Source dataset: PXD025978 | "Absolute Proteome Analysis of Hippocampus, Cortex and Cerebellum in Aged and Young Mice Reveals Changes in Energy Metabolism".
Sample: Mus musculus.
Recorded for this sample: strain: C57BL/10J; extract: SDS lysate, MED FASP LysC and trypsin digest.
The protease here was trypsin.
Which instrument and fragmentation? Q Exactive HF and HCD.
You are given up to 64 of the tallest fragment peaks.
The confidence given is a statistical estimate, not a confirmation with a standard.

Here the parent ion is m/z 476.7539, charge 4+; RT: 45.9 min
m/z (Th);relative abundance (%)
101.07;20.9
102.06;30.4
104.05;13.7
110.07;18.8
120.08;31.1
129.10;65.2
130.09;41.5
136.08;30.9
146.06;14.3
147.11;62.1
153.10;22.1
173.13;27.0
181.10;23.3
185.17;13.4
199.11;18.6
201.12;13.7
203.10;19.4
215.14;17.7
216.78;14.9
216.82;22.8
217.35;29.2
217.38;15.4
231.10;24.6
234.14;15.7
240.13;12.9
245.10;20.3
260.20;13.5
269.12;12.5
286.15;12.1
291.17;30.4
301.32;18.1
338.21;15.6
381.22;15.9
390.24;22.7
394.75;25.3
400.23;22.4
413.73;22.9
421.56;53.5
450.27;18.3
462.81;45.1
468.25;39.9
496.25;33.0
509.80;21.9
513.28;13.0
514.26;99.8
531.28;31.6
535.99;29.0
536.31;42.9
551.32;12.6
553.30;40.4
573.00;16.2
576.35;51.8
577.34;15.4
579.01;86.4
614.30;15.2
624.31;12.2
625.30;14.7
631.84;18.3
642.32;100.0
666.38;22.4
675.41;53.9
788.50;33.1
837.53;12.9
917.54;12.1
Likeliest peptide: ERLDQPM[Oxidation]TEIVSRVSK, 0.99
Modifications: oxidation on M7; Precursor error: +1.7 ppm; Intensity explained: 51%; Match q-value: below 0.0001; Protein: Ubiquitin-like modifier-activating enzyme 1 (Uba1, Q02053); Residues: 1009-1024; Neutral mass: 1902.986 Da; Order taken from the database: E1-R2, L3-D4, P6-M7, S12-V14
Ions assigned:
147.11 y1+
234.14 y2+
576.35 y5+
675.41 y6+
338.21 y6++
788.50 y7+
394.75 y7++
917.54 y8+
509.80 y9++
631.84 y11++
421.56 y11+++
286.15 b2+
514.26 b4+
642.32 b5+
129.10 y1-H2O+
130.09 y1-NH3+
450.27 y8-H2O++
269.12 b2-NH3+
496.25 b4-H2O+
624.31 b5-H2O+
625.30 b5-NH3+
102.06 a1+
203.10 internal TE-CO
231.10 internal TE
245.10 internal PM[Oxidation]
513.28 internal RLDQ
101.07 Q immonium
104.05 M immonium